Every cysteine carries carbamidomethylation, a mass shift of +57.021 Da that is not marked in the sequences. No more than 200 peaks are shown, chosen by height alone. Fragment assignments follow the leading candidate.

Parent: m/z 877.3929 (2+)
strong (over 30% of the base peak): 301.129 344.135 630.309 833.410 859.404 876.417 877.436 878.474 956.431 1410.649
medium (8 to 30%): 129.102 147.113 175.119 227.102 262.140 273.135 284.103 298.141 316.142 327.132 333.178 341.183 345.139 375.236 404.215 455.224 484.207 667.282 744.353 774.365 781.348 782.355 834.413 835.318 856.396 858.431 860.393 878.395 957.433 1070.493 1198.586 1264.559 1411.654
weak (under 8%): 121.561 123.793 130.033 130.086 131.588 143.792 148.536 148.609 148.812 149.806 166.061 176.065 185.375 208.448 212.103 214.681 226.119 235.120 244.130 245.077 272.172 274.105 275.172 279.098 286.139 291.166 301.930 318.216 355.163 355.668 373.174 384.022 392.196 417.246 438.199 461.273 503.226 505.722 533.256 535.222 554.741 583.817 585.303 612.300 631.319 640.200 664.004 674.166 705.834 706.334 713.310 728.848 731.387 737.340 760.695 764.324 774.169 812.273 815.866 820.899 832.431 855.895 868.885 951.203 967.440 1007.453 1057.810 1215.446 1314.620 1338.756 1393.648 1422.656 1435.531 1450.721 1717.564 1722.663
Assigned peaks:
| m/z | ion |
|---|---|
| 147.113 | y1 +K |
| 262.140 | y2 +D |
| 333.178 | y3 +A |
| 404.215 | y4 +A |
| 533.256 | y5 +E |
| 630.309 | y6 +P |
| 744.353 | y7 +N |
| 956.431 | y9 +PD |
| 1070.493 | y10 +N |
| 1198.586 | y11 +K |
| 1410.649 | y13 +PD |
| 705.834 | y13++ |
| 774.365 | y14++ +H |
| 344.135 | b2 +(carb)-YH |
| 505.722 | b8++ |
| 129.102 | y1-H2O |
| 130.086 | y1-NH3 |
| 244.130 | y2-H2O |
| 612.300 | y6-H2O |
| 1393.648 | y13-NH3 |
| 667.282 | b5-NH3 |
| 316.142 | a2 |
| 868.885 | precursor-NH3++ |
| 298.141 | internal PEA |
| 327.132 | internal NPD |
| 341.183 | internal PDK |
| 455.224 | internal PDKN |
| 484.207 | internal PEAAD |
| 345.139 | b2 isotope |
| 706.334 | y13++ isotope |
| 957.433 | y9 isotope |
| 1411.654 | y13 isotope |
Sequences that fit: {"(carb)-YHPDKNPDNPEAADK": "near certain, 99%"}
Modified residues: carbamylation on the N-terminus | Error: +0.5 ppm | Matched intensity: 34% | Observed mass: 1752.771 Da | Order taken from the database: P3-D4, P7-D8

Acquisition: The sample under study is from Homo sapiens. Peptides were generated by digestion with trypsin. The experiment used HCD for fragmentation.